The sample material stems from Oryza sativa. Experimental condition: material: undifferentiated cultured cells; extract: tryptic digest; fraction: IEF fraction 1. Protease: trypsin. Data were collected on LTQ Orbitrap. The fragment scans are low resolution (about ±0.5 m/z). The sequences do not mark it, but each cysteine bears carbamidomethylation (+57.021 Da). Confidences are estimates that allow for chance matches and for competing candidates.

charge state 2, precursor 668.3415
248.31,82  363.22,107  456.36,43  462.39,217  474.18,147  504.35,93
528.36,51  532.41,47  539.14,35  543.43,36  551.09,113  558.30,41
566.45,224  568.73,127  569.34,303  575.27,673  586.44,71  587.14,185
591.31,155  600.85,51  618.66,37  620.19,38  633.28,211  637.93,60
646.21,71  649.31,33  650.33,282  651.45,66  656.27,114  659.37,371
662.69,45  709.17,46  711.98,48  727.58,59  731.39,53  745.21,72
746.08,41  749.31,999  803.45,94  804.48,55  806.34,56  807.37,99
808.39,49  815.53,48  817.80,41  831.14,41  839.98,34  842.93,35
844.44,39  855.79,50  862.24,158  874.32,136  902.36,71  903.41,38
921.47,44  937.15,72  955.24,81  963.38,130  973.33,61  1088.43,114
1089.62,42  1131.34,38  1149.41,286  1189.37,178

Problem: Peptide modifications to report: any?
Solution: None to report.

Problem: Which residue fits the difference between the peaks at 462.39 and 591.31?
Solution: The observed gap, 128.92, agrees with the residue mass of glutamate (E), 129.04.

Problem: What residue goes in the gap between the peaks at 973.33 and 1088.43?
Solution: The match is aspartate (D): gap 115.10, residue mass 115.03.

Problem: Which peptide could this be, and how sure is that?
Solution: {"SVWTISAEVDTK": "near certain, 99%"}

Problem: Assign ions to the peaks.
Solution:
749.31 → y7
575.27 → y10^2
659.37 → p-H2O^2
569.34 → b5-H2O
1149.41 → y10
566.45 → y10-H2O^2
462.39 → y4
587.14 → b5
1189.37 → b11
862.24 → y8
591.31 → y5
474.18 → b4
874.32 → b8
963.38 → y9
656.27 → b6-H2O
1088.43 → b10
363.22 → y3
248.31 → y2
955.24 → b9-H2O
745.21 → b7
973.33 → b9
731.39 → y7-H2O
1089.62 → b10 iso1
746.08 → b7 iso1
844.44 → y8-H2O
1131.34 → y10-H2O

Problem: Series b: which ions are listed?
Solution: b4, b5, b7, b8, b9, b10 and b11.

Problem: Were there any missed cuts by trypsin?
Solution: Zero missed sites.

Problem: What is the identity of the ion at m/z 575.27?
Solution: m/z 575.27 corresponds to y10^2, i.e. the last 10 residues (WTISAEVDTK), charge 2+.

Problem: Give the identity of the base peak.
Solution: The peak at m/z 749.31 is y7: the last 7 residues (SAEVDTK), charge 1+.